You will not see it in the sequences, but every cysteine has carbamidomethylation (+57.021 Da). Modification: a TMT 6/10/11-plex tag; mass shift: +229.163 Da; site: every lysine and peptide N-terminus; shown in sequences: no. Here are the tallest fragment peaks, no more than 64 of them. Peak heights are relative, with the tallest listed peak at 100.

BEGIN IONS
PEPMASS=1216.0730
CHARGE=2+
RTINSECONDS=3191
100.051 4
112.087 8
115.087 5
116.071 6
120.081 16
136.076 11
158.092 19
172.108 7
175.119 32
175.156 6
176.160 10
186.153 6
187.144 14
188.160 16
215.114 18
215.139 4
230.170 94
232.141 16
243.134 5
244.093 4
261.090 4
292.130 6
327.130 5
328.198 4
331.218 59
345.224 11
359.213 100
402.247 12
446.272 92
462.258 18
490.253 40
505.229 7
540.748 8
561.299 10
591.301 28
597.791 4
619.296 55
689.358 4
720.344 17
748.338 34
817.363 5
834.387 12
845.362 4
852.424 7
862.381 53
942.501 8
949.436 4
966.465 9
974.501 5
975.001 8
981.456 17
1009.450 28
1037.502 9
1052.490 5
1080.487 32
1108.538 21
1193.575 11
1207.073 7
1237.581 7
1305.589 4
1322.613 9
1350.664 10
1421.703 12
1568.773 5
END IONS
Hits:
  EMEENFALEAANYQDTIGR picked at isotope +1: 90%
PTMs: only the fixed ones | Formula: C101[13C]4H161N26[15N]O37S | Intensity explained: 89% | Residues whose order the peaks leave open: none
Explained peaks: 112.09 = imm. R-NH3, 120.08 = imm. F, 136.08 = imm. Y, 158.09 = y1-NH3, 175.12 = y1, 187.14 = internal TI-CO, 215.11 = y2-NH3, 215.14 = internal TI, 230.17 = whole tag, 232.14 = y2, 243.13 = internal LE, 244.09 = internal EN, 261.09 = internal ME, 292.13 = internal YQ, 328.20 = y3-NH3, 331.22 = a1, 345.22 = y3, 359.21 = b1, 446.27 = y4, 462.26 = a2, 490.25 = b2, 561.30 = y5, 591.30 = a3, 619.30 = b3, 689.36 = y6, 720.34 = a4, 748.34 = b4, 834.39 = a5, 845.36 = b5-NH3, 852.42 = y7, 862.38 = b5, 949.44 = y8-NH3, 966.47 = y8, 981.46 = a6, 1009.45 = b6, 1037.50 = y9, 1052.49 = a7, 1080.49 = b7, 1108.54 = y10, 1193.58 = b8, 1207.07 = precursor-NH3 2+, 1237.58 = y11, 1305.59 = b9-NH3, 1322.61 = b9, 1350.66 = y12, 1421.70 = y13, 1568.77 = y14

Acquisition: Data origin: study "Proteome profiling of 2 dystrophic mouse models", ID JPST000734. Sample from Mus musculus. Sample conditions: strain: C57BL/6 background; material: tibialis anterior muscle; health: mixed: healthy and Duchenne muscular dystrophy models; multiplexed genotypes: wild type, mdx, mdx52 (3 mice each); fraction: IEF fraction 07. Digestion: trypsin. Which instrument and fragmentation? Q Exactive and HCD.